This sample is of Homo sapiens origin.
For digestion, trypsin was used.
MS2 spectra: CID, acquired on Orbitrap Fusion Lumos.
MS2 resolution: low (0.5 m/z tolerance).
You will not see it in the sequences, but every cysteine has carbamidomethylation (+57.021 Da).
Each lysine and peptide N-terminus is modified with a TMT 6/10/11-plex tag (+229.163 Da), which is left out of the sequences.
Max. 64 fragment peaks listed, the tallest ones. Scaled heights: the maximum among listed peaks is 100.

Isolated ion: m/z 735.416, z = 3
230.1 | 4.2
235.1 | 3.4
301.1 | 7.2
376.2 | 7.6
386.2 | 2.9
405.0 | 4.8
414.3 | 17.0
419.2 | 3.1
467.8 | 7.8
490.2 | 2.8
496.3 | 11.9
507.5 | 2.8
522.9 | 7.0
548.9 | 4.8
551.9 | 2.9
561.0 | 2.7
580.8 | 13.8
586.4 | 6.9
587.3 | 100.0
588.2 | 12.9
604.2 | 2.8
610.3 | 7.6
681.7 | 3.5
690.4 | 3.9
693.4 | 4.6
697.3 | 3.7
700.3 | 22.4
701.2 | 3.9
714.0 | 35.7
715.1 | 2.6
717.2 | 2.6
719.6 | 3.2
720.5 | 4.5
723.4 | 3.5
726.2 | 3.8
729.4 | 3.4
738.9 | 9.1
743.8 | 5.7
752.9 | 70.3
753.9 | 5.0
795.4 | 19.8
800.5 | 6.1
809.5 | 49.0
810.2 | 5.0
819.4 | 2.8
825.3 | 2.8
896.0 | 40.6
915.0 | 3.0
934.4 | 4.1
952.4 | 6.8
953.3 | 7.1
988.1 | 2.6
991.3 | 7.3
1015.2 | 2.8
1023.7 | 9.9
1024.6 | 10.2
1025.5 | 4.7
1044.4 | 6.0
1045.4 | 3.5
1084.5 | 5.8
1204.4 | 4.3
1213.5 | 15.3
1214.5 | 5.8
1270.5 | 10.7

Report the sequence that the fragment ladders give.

The precursor at m/z 735.416, charge 3+, has a neutral mass of 2203.226 Da.

The y series goes from the C-terminus, and its starting value is water plus a proton (19.018):
y1 376.2: +357.2 = K(+229.16)
y2 490.2: +114.0 = N
y3 587.3: +97.1 = P
y4 700.3: +113.0 = L/I
y6 934.4: +234.1 = possibly A + Y, or F + S, or H + P, or M(+15.99) + S
Intact peptide (MH+) less the final y ion: 1269.8 = an unassigned stretch

With a proton (1.007) as the starting point, the b ladder from the N-terminus reads:
b1 301.1: +300.1 = A with the terminal +229.16
b2 414.3: +113.2 = L/I
b4 610.3: +196.0 = possibly P + V
b5 697.3: +87.0 = S
b6 825.3: +128.0 = Q
b8 1084.5: +259.2 = possibly C(+57.02) + V, or M + Q
b9 1213.5: +129.0 = E
b10 1270.5: +57.0 = G

Putting the steps together: AL(196.0 Da)SQ(259.2 Da)EG(234.1 Da)LPNK. This is not a full sequence. L is written for L/I.

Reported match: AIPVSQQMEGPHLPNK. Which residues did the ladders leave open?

Gap 196.0 -> PV (196.121)
Gap 259.2 -> QM (259.099)
Gap 234.1 -> PH (234.112)
Peptide mass: 2203.219 Da (calculated).

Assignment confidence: almost certain, 99%
Fragment ions: b1 = 301.1, y1 = 376.2, a2 = 386.2, b2 = 414.3, y5++ = 419.2, y6++ = 467.8, y2 = 490.2, y7++ = 496.3, y3 = 587.3, y3 13C = 588.2, b4 = 610.3, y10++ = 690.4, b5 = 697.3, y4 = 700.3, y4 13C = 701.2, b12++ = 752.9, b13++ = 809.5, y5-H2O = 819.4, b6 = 825.3, y14++ = 896.0, b15++ = 915.0, y6 = 934.4, y15++ = 952.4, b8 = 1084.5, b9 = 1213.5, b9 13C = 1214.5, b10 = 1270.5